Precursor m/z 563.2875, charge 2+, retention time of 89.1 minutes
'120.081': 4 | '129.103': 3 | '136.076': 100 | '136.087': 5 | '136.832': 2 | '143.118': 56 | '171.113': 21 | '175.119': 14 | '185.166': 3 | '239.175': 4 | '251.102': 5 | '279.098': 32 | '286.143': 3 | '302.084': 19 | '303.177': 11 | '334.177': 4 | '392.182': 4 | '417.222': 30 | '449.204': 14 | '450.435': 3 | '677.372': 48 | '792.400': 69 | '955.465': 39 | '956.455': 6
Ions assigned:
y1 175.119
y2 303.177
y3 417.222
y5 677.372
y6 792.400
y7 955.465
b2 171.113
b3 334.177
b4 449.204
a2 143.118
int. YD-CO 251.102
int. YD 279.098
int. LYD 392.182
imm F 120.081
imm Y 136.076
Interpretation: GLYDIFNQR (confidence 0.99)
PTMs: none | Molecular formula: C51H76N14O15 | Precursor error: -0.9 ppm | Intensity explained: 90% | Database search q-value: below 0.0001 | Source protein: Peptide chain release factor 3 (prfC, A0A3S6QVM1) | Observed mass: 1124.560 Da | Residues whose order the peaks leave open: G1-L2, I5-F6

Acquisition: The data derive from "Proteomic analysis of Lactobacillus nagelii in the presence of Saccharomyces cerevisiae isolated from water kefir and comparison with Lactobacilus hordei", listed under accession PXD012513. Experimental condition: organism: Liquorilactobacillus hordei; strain: TMW 1.1822; material: whole culture cells; treatment: none (single culture); time: 10 hour; medium: water kefir medium. The digest was prepared with trypsin. Recorded with HCD fragmentation (instrument: Q Exactive HF).